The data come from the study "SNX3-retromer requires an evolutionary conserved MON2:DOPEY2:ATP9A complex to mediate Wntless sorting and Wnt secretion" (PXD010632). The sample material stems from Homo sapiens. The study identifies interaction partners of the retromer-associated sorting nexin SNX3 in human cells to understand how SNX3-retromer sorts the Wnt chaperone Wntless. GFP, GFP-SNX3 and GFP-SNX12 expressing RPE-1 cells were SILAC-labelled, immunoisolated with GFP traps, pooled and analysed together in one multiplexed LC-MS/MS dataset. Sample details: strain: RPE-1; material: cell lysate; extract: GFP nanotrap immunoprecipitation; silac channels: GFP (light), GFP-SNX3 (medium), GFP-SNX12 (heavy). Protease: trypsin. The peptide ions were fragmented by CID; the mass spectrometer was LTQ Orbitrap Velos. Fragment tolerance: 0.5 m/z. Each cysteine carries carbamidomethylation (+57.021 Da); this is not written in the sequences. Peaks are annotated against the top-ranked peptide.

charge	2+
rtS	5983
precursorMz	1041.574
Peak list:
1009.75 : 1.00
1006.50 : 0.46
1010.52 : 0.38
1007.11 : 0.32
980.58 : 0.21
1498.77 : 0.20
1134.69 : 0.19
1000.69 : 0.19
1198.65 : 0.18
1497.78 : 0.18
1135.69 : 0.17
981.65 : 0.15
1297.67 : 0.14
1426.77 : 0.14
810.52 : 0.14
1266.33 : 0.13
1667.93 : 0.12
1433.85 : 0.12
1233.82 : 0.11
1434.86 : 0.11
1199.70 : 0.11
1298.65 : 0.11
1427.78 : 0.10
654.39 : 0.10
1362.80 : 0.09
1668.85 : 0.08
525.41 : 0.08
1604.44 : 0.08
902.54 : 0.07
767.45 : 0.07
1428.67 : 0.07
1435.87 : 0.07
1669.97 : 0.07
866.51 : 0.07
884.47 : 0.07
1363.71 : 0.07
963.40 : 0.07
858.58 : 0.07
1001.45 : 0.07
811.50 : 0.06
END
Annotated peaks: 525.41 (y4), 654.39 (y5), 810.52 (y7), 980.58 (y9), 1198.65 (y11), 1297.67 (y12), 1426.77 (y13), 1497.78 (y14), 1667.93 (y16), 884.47 (b10), 1428.67 (b16), 767.45 (b9-H2O), 866.51 (b10-H2O), 811.50 (y7 isotope), 981.65 (y9 isotope), 1199.70 (y11 isotope), 1298.65 (y12 isotope), 1427.78 (y13 isotope), 1498.77 (y14 isotope), 1668.85 (y16 isotope)
Rank 1: SGAAQGLAEVM[Oxidation]AGLGVEK[Label:2H(4)]LEK[Label:2H(4)]
Chance of being right: 0.90
Chemical formula: C88H144[2H]8N24O31S | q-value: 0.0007 | Organism: Homo sapiens | Observed mass: 2081.133 Da